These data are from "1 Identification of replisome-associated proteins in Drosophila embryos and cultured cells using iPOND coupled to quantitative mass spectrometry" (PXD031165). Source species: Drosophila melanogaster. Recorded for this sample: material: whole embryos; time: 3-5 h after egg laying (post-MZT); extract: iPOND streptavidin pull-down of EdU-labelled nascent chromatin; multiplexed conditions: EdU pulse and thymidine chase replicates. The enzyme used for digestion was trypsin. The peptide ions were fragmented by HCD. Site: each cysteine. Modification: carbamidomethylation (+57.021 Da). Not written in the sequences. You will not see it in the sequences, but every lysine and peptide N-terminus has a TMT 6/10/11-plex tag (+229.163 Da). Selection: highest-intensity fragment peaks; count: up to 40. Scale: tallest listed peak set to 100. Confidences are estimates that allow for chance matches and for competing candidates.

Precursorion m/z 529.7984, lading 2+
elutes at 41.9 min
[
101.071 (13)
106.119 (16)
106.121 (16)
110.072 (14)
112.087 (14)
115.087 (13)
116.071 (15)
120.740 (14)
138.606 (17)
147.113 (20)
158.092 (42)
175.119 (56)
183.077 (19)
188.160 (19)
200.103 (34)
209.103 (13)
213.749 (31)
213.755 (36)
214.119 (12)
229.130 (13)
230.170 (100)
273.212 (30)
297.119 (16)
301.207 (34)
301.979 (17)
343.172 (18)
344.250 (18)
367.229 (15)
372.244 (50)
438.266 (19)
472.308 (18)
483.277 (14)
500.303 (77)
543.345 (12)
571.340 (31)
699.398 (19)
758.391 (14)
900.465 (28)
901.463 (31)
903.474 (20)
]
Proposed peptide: AAQAQNAR, very strong
PTMs: only the fixed ones | Molecular formula: C40[13C]4H76N15[15N]O14 | Monoisotopic mass: 1057.5831 Da | Mass error: -0.8 ppm | Matched intensity: 60% | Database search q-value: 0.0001 | Species: Drosophila melanogaster | Precursor neutral mass: 1057.582 Da | Order taken from the database: N6-A7
Explained peaks:
101.071 → Q immonium
112.087 → R-NH3 immonium
158.092 → y1-NH3
175.119 → y1
200.103 → int AQ
229.130 → y2-NH3
230.170 → intact tag
273.212 → a1
301.207 → b1
343.172 → y3-NH3
344.250 → a2
372.244 → b2
472.308 → a3
483.277 → b3-NH3
500.303 → b3
543.345 → a4
571.340 → b4
699.398 → b5
758.391 → y7